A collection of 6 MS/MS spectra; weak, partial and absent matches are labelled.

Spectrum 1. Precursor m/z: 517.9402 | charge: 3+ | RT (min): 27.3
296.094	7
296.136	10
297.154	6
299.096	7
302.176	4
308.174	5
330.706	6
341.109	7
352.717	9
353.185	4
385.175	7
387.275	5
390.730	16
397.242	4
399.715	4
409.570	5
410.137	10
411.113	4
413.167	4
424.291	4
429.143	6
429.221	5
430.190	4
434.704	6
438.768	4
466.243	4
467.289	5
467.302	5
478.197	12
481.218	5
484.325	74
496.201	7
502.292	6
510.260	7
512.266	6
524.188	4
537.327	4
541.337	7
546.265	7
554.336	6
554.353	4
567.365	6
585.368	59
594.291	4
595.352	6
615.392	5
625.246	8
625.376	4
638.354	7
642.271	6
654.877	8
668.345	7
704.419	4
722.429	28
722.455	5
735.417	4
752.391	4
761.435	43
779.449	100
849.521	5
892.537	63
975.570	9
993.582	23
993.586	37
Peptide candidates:
#1 EDNSLTIGHTPLVR (confidence 99%)
Annotated peaks:
m/z 296.136: GHT internal
m/z 308.174: IGH internal
m/z 341.109: b3-H2O
m/z 352.717: y6-H2O++
m/z 387.275: y3
m/z 467.302: y4-NH3
m/z 484.325: y4
m/z 512.266: precursor-NH3+++
m/z 567.365: y5-H2O
m/z 585.368: y5
m/z 642.271: b6-H2O
m/z 704.419: y6-H2O
m/z 722.429: y6
m/z 761.435: y7-H2O
m/z 779.449: y7
m/z 892.537: y8
m/z 975.570: y9-H2O
m/z 993.586: y9

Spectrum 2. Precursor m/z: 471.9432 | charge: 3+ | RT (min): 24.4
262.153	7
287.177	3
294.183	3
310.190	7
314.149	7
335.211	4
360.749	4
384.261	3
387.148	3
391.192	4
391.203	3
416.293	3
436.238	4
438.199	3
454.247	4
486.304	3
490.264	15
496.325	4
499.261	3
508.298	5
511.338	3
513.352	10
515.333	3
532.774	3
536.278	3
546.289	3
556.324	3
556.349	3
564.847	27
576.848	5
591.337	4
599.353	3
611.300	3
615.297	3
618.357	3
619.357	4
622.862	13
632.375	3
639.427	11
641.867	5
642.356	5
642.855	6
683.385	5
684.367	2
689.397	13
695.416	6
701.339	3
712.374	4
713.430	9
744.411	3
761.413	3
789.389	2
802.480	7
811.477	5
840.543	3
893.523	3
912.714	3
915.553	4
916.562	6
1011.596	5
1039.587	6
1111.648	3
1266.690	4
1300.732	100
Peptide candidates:
#1 IGN(+0.98)GRILAKVESR (confidence 95%)
Annotated peaks:
m/z 262.153: y2
m/z 391.192: y3
m/z 490.264: y4
m/z 499.261: b5
m/z 556.324: y10-NH3++
m/z 564.847: y10++
m/z 576.848: b11++
m/z 618.357: y5
m/z 641.867: y12-H2O++
m/z 642.356: y12-NH3++
m/z 642.855: y12-NH3++ iso1
m/z 689.397: y6
m/z 802.480: y7
m/z 915.553: y8
m/z 1111.648: y10-NH3
m/z 1300.732: y12

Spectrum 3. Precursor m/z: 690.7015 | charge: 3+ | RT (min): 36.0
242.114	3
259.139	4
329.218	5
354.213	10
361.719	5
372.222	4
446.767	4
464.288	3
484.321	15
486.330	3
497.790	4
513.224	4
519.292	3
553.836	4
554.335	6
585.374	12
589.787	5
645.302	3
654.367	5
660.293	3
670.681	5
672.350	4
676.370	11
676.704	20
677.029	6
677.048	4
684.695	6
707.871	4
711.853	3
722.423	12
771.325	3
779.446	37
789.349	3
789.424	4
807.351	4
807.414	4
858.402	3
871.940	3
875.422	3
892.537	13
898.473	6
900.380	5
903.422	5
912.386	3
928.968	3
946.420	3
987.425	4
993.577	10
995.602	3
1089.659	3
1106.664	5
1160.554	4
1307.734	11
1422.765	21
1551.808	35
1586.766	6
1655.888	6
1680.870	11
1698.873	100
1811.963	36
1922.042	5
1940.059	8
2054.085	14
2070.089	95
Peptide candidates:
#1 (+43.01)-SKIFEDNSLTIGHTPLVR (confidence 75%)
#2 SK(+43.01)IFEDNSLTIGHTPLVR (confidence 10%)
Positional isomers that this scan does not fully resolve.
Annotated peaks under the best match:
m/z 242.114: b2-NH3
m/z 259.139: b2
m/z 354.213: b3-H2O
m/z 361.719: y6++
m/z 372.222: b3
m/z 446.767: y8++
m/z 484.321: y4
m/z 519.292: b4
m/z 553.836: y10++
m/z 585.374: y5
m/z 589.787: b10++
m/z 654.367: y12++
m/z 684.695: precursor-H2O+++
m/z 722.423: y6
m/z 779.446: y7
m/z 892.537: y8
m/z 946.420: b8-H2O
m/z 993.577: y9
m/z 1106.664: y10
m/z 1160.554: b10-H2O
m/z 1307.734: y12
m/z 1422.765: y13
m/z 1551.808: y14
m/z 1586.766: b14
m/z 1680.870: y15-H2O
m/z 1698.873: y15
m/z 1811.963: y16
m/z 1922.042: y17-H2O
m/z 1940.059: y17
m/z 2070.089: precursor

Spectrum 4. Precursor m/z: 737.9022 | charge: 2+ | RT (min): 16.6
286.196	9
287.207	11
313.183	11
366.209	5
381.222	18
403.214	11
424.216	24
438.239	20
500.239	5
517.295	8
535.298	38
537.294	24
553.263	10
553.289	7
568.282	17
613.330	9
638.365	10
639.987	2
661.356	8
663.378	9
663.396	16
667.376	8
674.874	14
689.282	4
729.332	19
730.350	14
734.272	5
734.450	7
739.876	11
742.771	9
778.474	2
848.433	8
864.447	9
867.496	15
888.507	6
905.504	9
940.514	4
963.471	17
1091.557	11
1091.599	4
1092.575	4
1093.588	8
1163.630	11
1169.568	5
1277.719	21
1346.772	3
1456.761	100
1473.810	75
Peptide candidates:
#1 QALAGEEIKPGPHK (confidence 99%)
Annotated peaks:
m/z 313.183: b3
m/z 366.209: b4-H2O
m/z 381.222: y3
m/z 424.216: b5-NH3
m/z 438.239: y4
m/z 535.298: y5
m/z 537.294: y10-H2O++
m/z 553.263: b6-NH3
m/z 638.365: y12++
m/z 663.396: y6
m/z 888.507: y8-NH3
m/z 905.504: y8
m/z 940.514: b9
m/z 1091.599: y10

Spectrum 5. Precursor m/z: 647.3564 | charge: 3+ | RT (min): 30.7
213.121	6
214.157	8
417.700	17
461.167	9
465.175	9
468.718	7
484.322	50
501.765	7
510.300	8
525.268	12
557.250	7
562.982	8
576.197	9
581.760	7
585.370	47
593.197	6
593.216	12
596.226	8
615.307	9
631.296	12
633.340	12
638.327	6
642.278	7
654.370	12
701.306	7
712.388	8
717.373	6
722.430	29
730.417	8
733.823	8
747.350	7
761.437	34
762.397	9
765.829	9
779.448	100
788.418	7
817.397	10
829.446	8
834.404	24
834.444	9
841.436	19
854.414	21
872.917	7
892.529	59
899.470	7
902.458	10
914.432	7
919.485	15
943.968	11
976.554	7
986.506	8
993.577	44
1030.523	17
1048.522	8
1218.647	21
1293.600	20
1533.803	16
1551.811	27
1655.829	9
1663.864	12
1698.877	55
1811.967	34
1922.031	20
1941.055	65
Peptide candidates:
#1 KIFEDNSLTIGHTPLVR (confidence 99%)
Annotated peaks:
m/z 417.700: b7++
m/z 484.322: y4
m/z 585.370: y5
m/z 615.307: b5-H2O
m/z 654.370: y12++
m/z 722.430: y6
m/z 761.437: y7-H2O
m/z 779.448: y7
m/z 834.404: b7
m/z 841.436: y15-NH3++
m/z 892.529: y8
m/z 976.554: y9-NH3
m/z 993.577: y9
m/z 1030.523: b9-H2O
m/z 1048.522: b9
m/z 1218.647: b11
m/z 1533.803: y14-H2O
m/z 1551.811: y14
m/z 1698.877: y15
m/z 1811.967: y16

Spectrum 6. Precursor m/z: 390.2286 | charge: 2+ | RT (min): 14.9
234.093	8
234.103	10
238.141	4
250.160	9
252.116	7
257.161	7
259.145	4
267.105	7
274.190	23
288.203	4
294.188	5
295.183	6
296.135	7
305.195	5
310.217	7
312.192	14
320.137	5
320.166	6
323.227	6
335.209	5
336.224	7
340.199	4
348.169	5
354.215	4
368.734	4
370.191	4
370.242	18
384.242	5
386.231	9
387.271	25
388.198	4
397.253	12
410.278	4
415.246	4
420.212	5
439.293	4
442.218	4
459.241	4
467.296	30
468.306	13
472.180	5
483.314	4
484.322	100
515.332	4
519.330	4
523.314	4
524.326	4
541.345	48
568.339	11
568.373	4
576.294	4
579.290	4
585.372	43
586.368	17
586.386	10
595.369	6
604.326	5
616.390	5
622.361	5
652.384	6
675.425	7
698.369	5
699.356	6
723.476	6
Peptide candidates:
#1 GHTPLVR (confidence 90%)
Annotated peaks:
m/z 257.161: y2-NH3
m/z 274.190: y2
m/z 296.135: b3
m/z 312.192: TPL internal
m/z 370.242: y3-NH3
m/z 387.271: y3
m/z 467.296: y4-NH3
m/z 484.322: y4
m/z 568.339: y5-NH3
m/z 585.372: y5

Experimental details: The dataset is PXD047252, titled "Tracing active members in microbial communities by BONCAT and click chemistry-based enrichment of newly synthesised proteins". Species in the dataset: Saccharomyces cerevisiae and Escherichia coli str. K-12 substr. W3110. The study develops a workflow to enrich newly synthesised proteins labelled by BONCAT (azidohomoalanine) using click chemistry and streptavidin affinity capture for metaproteomics. It was tested on a mixture of AHA-labelled E. coli shifted from glucose to lactose and unlabelled yeast. It was then applied to a laboratory biogas reactor community shifted from glucose to ethanol. The sample: extract: newly synthesised protein eluate (amino acid-blocked streptavidin beads). The protease used was trypsin. Instrument: Bruker Daltonics timsTOF series.